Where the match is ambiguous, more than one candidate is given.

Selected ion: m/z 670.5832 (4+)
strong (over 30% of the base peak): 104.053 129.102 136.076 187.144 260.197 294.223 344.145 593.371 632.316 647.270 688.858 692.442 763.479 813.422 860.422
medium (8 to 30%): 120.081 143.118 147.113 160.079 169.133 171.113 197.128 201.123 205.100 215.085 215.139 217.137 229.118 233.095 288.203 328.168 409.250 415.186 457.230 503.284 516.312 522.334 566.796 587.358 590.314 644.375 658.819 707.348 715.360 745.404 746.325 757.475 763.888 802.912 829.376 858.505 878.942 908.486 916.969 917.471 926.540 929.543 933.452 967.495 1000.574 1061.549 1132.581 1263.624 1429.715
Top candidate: MTLADDVTLDDLIMAKDDLSGADIK
Confidence in the match: very high, 99%
Calculated mass: 2678.3030 Da
Source protein: 26S proteasome regulatory subunit 4 (PSMC1, P62191)
Protein positions: 372-396
Ion assignments:
* 860.42 = y(16)++
* 632.32 = y(12)++
* 260.20 = y(2)
* 688.86 = y(13)++
* 129.10 = y(1)-H2O
* 344.15 = internal LDD
* 104.05 = M immonium
* 647.27 = b(6)
* 917.47 = y(17)++ isotope
* 590.31 = y(6)
* 328.17 = b(3)-H2O
* 1132.58 = y(11)
* 967.50 = y(18)++
* 916.97 = y(17)++
* 415.19 = internal LADD
* 1263.62 = y(12)
* 147.11 = y(1)
* 829.38 = b(8)-H2O
* 933.45 = y(9)
* 802.91 = y(15)++
* 233.10 = b(2)
* 503.28 = y(5)
* 566.80 = y(11)++
* 1061.55 = y(10)
* 457.23 = internal LDDL
* 745.40 = y(14)++
* 215.09 = b(2)-H2O
* 205.10 = a(2)

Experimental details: Sample organism: Homo sapiens. The sample: extract: whole proteome; method: triplex SILAC (light/medium/heavy), basic reversed-phase fractionation, Q Exactive; silac mix: light DMSO, medium lenalidomide 1 uM, heavy lenalidomide 10 uM; fraction: 05. Digest: trypsin. MS2 fragmentation method: HCD.